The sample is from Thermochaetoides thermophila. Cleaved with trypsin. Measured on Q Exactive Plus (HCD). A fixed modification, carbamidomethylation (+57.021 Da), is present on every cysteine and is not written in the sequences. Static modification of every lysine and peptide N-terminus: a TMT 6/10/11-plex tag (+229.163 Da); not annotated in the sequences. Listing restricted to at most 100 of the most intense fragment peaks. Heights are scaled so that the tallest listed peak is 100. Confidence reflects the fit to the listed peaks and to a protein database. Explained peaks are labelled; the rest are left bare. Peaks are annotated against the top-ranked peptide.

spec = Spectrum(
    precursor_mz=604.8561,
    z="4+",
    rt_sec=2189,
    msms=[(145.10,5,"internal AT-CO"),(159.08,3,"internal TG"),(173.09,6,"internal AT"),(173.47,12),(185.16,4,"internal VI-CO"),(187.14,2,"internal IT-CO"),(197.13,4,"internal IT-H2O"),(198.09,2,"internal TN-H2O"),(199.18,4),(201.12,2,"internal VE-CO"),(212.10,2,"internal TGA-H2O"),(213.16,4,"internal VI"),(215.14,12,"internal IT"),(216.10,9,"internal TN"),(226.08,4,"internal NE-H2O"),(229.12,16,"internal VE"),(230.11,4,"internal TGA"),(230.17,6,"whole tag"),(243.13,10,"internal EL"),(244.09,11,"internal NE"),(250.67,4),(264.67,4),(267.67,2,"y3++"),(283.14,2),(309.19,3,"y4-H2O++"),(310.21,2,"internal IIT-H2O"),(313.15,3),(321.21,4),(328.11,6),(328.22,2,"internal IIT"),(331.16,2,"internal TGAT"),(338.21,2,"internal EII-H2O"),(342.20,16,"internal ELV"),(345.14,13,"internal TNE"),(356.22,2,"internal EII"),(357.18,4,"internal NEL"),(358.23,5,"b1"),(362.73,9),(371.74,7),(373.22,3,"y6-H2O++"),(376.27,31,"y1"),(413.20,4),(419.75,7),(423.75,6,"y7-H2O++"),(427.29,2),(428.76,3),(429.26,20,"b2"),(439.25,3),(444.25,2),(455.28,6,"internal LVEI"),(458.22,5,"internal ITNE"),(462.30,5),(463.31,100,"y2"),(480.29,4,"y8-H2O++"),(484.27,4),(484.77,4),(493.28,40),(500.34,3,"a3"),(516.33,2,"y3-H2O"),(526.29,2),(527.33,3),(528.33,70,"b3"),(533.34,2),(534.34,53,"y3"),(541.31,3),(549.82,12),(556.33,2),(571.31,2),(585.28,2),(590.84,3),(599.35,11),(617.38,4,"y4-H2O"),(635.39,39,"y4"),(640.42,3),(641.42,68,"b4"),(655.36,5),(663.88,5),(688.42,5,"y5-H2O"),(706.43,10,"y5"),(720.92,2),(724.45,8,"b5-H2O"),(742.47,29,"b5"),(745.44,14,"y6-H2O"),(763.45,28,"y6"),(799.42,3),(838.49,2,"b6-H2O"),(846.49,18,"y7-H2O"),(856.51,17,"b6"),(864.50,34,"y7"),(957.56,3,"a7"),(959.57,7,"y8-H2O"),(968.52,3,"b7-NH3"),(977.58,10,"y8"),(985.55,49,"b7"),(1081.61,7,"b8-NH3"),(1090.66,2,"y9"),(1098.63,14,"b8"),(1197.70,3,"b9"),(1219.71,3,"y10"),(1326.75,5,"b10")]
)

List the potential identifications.
QAVITNELVEIITGATASK
Confidence in the match: high

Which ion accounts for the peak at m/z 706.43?
Peak at m/z 706.43, assigned y5: the last 5 residues (ATASK), charge 1+.

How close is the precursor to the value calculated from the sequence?
Compared with the calculated m/z (604.8570), the error amounts to -1.5 ppm.

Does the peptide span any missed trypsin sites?
The peptide contains none.

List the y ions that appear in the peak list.
y1, y2, y3, y4, y5, y6, y7, y8, y9 and y10.